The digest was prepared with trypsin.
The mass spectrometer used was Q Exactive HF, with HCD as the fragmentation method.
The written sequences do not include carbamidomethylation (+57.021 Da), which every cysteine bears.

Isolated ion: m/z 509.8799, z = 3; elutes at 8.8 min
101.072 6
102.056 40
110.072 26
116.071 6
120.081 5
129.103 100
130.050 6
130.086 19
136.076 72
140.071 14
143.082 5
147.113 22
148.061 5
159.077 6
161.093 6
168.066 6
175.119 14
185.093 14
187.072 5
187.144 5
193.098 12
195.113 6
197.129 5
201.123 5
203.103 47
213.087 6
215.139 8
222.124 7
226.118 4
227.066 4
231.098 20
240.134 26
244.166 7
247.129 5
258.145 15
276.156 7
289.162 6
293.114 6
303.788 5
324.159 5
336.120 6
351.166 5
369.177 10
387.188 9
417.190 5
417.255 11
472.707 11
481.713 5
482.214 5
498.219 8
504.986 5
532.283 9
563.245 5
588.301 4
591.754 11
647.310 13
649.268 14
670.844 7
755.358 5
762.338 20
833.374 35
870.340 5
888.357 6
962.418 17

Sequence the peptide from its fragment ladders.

The 3+ precursor ion, m/z 509.8799, has neutral mass 1526.618 Da.

y-ion ladder, read starting at the C-terminus, from H2O plus a proton (19.018):
y1 175.119: +156.101 = R
y2 289.162: +114.043 = N
y3 417.255: +128.093 = K
y4 532.283: +115.028 = D
y5 647.310: +115.027 = D
y6 762.338: +115.028 = D
y7 833.374: +71.036 = A
y8 962.418: +129.044 = E
Beyond the last y ion, up to the whole peptide (MH+): 565.21 = unidentified residues

Together the steps give <gap 565.21>EADDDKNR, with each open stretch written as its mass.

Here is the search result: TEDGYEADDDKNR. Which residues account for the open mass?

Gap 565.21 -> TEDGY (565.202)
Peptide mass: 1526.612 Da (calculated).

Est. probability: 0.99
Fragment annotation: 136.076 = imm Y | 203.103 = a2 | 102.056 = imm E | 833.374 = y7 | 231.098 = b2 | 762.338 = y6 | 962.418 = y8 | 175.119 = y1 | 649.268 = y11++ | 647.310 = y5 | 417.255 = y3 | 591.754 = y10++ | 472.707 = y8-H2O++ | 532.283 = y4 | 213.087 = b2-H2O | 336.120 = int. DGY | 289.162 = y2 | 417.190 = y7++ | 482.214 = y8++ iso1 | 481.713 = y8++ | 324.159 = y5++ | 563.245 = y9++